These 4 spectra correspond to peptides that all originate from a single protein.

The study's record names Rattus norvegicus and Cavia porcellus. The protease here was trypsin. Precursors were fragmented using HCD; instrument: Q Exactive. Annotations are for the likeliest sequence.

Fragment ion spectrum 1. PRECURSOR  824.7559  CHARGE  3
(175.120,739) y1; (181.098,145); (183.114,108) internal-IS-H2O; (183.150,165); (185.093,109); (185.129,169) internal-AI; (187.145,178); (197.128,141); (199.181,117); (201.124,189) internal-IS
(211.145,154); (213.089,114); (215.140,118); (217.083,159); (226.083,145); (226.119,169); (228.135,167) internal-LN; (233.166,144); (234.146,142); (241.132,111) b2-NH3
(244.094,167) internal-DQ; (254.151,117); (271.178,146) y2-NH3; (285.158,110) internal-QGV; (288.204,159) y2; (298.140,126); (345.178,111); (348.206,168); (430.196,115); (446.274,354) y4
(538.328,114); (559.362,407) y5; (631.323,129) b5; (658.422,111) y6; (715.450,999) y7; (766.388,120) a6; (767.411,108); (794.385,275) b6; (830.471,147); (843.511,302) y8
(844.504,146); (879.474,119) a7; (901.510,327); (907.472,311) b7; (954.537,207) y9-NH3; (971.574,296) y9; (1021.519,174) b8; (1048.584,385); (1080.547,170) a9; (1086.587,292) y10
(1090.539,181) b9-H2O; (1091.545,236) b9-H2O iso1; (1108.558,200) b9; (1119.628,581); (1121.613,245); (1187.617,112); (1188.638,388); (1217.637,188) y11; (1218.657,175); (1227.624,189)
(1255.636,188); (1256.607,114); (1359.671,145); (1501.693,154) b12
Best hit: TRPEFYLNSFMDQQGVISAIR
Probability: 99%
Close rivals: n/a

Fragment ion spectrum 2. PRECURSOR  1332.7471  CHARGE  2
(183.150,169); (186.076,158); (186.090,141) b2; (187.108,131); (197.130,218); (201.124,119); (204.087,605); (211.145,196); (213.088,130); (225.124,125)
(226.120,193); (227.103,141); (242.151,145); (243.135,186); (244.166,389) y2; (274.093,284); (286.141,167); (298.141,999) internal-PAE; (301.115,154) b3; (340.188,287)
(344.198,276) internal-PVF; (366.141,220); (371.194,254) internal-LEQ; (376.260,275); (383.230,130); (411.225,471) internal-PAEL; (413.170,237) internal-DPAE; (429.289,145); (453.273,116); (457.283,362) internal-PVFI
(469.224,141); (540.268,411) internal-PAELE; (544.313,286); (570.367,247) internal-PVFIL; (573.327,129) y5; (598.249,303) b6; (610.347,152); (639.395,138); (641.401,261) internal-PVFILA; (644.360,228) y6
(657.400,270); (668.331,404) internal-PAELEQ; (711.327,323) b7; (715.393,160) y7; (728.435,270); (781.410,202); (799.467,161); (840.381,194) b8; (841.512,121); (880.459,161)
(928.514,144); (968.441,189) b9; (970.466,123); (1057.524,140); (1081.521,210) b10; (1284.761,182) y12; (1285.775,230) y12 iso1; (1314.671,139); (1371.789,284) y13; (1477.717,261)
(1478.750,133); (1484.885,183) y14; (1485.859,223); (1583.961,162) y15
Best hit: NADPAELEQIVLSPVFILAAESLPK
Probability: 99%
Close rivals: n/a

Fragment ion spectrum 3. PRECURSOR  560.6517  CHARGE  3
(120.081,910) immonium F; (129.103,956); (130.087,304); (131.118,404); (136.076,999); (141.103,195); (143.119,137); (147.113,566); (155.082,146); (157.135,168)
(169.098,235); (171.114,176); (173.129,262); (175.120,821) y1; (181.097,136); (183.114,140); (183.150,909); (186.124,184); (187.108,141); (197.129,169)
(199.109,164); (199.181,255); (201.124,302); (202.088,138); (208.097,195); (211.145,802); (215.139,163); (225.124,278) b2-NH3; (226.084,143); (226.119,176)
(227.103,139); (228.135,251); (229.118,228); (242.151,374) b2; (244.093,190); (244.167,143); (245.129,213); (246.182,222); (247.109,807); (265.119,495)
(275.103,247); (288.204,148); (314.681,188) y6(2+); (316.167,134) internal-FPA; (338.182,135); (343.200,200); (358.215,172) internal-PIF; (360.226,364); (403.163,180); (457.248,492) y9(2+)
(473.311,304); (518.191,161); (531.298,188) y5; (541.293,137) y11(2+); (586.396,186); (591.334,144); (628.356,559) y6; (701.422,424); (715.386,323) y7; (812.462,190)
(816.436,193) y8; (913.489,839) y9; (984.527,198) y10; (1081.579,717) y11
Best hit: LQPIFPAPTSPGGNKR
Probability: 99%
Close rivals: n/a

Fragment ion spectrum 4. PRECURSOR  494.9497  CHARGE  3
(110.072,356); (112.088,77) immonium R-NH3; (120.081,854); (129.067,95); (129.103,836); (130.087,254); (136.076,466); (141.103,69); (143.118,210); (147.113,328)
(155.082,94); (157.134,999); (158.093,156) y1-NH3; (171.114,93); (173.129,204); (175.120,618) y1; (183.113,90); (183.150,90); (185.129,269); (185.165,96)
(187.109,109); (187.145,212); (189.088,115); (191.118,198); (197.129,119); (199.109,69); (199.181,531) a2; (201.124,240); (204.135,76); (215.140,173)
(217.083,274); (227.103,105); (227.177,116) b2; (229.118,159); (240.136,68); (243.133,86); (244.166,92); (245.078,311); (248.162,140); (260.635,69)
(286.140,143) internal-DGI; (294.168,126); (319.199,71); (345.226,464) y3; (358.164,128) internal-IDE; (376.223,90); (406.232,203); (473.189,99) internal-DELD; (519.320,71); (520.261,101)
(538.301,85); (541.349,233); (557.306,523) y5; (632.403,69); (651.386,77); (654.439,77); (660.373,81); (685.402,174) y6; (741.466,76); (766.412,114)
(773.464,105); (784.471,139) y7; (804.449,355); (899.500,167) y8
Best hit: IIDELDVKPDGIR
Probability: 99%
Close rivals: n/a
Apparently also in the isolation window: ALGDLISATK [z=2] - y1 147.11, b2 185.13, y2 248.16, y3 319.20, y4 406.23, y6 632.40, y8 804.45

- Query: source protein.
  Collagen type VI alpha 3 chain (COL6A3, A0A286XZP1, Cavia porcellus).